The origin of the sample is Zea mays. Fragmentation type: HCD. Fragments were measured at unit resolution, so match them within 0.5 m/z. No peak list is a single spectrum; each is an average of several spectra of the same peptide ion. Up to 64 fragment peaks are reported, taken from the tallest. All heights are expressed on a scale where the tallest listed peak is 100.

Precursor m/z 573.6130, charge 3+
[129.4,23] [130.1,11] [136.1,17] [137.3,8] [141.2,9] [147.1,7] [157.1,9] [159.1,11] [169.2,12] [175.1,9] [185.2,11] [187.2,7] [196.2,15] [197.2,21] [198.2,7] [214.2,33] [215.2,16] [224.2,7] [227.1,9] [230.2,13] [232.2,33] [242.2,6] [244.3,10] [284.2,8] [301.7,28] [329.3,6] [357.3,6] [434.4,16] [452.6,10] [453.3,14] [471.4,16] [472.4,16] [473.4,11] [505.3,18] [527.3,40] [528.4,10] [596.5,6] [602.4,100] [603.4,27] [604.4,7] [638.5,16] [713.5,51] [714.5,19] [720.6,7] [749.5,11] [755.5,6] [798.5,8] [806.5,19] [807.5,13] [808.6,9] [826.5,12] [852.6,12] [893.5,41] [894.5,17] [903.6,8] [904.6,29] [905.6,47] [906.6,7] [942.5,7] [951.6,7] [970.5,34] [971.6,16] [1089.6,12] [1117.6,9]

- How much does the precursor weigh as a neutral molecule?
  By the relation M = (m/z − 1.00728) × 3, M is 1717.817 Da.

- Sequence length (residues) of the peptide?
  Number of residues: 16.

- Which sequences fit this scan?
  SRPADWISGFPASDGR
P(correct): 0.99
Other possibilities: none close

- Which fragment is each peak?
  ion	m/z
y6	602.4
b6	713.5
y9	893.5
b5	527.3
b9	970.5
y2	232.2
y2-H2O	214.2
y6 13C	603.4
b6 13C	714.5
y8	806.5
y5	505.3
y9 13C	894.5
b9 13C	971.6
y4	434.4
b7	826.5
imm W	159.1
y7	749.5
b5 13C	528.4
b2	244.3
b10	1117.6
y1-H2O	157.1
y1	175.1
b2-NH3	227.1
a7	798.5
b6++	357.3
y3-H2O	329.3

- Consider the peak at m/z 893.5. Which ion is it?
  The peak at m/z 893.5 is the ion y9, which here means the last 9 residues (SGFPASDGR), charge 1+.

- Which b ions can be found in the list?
  b2, b5, b6, b7, b9 and b10.

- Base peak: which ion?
  m/z 602.4 is identified as y6, representing the last 6 residues (PASDGR), charge 1+.